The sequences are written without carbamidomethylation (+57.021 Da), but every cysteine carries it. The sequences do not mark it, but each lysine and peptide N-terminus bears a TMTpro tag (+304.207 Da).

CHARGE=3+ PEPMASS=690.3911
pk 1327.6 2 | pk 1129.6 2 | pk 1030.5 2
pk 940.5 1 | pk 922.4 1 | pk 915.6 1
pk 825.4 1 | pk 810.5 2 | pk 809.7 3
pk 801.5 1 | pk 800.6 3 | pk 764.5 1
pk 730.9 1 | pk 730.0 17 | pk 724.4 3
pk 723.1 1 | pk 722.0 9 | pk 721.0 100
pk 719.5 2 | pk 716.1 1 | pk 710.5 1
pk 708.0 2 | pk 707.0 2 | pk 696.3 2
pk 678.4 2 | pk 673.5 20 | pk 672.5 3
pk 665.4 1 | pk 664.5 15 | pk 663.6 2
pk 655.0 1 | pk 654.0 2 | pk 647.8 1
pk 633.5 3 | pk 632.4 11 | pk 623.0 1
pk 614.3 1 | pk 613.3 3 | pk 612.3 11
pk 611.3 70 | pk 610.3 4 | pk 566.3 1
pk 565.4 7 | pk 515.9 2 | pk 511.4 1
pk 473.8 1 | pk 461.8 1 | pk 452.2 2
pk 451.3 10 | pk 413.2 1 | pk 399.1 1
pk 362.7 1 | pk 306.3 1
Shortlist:
#1 TIIPWDVDTICK 99%
PTMs: only the fixed ones
Chemical formula: C82[13C]14H155N17[15N]4O26S
Calculated monoisotopic mass: 2068.1524 Da
Error: -0.4 ppm
Cleavages seen: 6 of 11
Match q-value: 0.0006
From protein: 2-oxoisovalerate dehydrogenase subunit beta, mitochondrial (BCKDHB, P21953)
Position in protein: 306-317
Taxon: Homo sapiens
Peak labels: 721.0 [b10-H2O++], 611.3 [y2], 673.5 [b9++], 730.0 [b10++], 664.5 [b9-H2O++], 612.3 [y2 13C], 632.4 [b3], 451.3 [y1], 565.4 [b7++], 809.7 [b11++], 633.5 [b3 13C], 724.4 [y3], 1030.5 [b6], 1129.6 [b7], 452.2 [y1 13C]

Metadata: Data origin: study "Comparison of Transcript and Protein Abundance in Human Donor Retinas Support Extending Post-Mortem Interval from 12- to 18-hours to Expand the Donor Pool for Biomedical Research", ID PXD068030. The origin of the sample is Homo sapiens. The proteins had been digested by trypsin. The spectra come from Orbitrap Eclipse, and fragmentation was by CID. Fragment tolerance: 0.5 m/z.